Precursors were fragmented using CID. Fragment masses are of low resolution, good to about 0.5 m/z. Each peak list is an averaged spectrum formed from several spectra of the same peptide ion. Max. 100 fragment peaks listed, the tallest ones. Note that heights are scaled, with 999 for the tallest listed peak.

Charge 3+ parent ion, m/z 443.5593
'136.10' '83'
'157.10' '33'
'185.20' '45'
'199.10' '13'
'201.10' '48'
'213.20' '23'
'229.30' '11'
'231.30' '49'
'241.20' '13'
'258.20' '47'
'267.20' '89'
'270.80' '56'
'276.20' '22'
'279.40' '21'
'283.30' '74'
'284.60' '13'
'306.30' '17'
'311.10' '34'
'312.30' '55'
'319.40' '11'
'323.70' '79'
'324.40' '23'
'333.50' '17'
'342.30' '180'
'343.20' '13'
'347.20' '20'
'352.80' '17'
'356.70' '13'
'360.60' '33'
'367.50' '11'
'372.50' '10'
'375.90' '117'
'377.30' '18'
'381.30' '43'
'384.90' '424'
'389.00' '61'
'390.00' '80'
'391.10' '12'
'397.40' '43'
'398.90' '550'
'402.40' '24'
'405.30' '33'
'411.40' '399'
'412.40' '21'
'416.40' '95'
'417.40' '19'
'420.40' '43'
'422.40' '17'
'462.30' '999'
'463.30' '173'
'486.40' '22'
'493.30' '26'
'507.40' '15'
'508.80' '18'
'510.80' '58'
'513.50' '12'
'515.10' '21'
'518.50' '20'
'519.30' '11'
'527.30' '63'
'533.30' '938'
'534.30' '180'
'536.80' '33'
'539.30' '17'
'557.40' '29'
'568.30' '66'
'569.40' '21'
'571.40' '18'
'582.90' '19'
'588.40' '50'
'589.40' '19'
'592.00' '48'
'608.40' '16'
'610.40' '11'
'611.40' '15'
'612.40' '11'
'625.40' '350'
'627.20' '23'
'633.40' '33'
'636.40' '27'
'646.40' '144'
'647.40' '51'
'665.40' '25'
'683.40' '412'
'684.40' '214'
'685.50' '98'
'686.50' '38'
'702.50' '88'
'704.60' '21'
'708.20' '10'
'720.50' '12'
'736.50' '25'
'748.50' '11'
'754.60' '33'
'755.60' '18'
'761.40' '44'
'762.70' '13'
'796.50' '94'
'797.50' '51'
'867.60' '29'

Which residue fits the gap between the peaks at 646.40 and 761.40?
The interval measures 115.00 and matches aspartate (D), residue mass 115.03.

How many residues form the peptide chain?
It has 10 residues.

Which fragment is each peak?
462.30: y3
533.30: y4
398.90: b6++
683.40: b5
684.40: b5 M+1
342.30: b5++
534.30: y4 M+1
463.30: y3 M+1
646.40: y5
796.50: b6
267.20: y4++
136.10: imm Y
323.70: y5++
568.30: b4
647.40: y5 M+1
797.50: b6 M+1
761.40: y6
381.30: y6++
405.30: b3
867.60: b7
665.40: b5-H2O
276.20: y2
569.40: b4 M+1

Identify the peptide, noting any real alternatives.
* TRFYDLAWEK | 0.99

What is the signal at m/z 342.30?
Peak m/z 342.30 -> b5++: the first 5 residues (TRFYD), charge 2+.